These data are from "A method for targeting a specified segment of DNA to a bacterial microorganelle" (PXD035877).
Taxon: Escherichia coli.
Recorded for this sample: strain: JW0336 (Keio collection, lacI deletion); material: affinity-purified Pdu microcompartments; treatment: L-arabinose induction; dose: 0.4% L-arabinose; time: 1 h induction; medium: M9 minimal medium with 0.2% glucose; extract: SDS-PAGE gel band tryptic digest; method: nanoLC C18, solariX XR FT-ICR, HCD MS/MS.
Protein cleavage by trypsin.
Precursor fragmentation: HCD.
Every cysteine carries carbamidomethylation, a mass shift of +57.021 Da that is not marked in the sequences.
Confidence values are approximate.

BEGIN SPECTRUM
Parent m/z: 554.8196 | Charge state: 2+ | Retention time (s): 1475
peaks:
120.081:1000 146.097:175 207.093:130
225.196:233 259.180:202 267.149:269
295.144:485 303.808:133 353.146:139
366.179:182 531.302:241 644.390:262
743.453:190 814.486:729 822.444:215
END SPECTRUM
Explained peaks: y4 = 531.302, y5 +L = 644.390, y6 +V = 743.453, y7 +A = 814.486, b2 +FF = 295.144, b3 +A = 366.179, a2 = 267.149, F immonium = 120.081
First choice: FFAVLWLGR
Estimated confidence: near certain
Elemental formula: C57H81N13O10
Precursor mass error: +1.5 ppm
Source protein: Glycerol-3-phosphate acyltransferase (plsB, P58130)
Position in protein: 153-161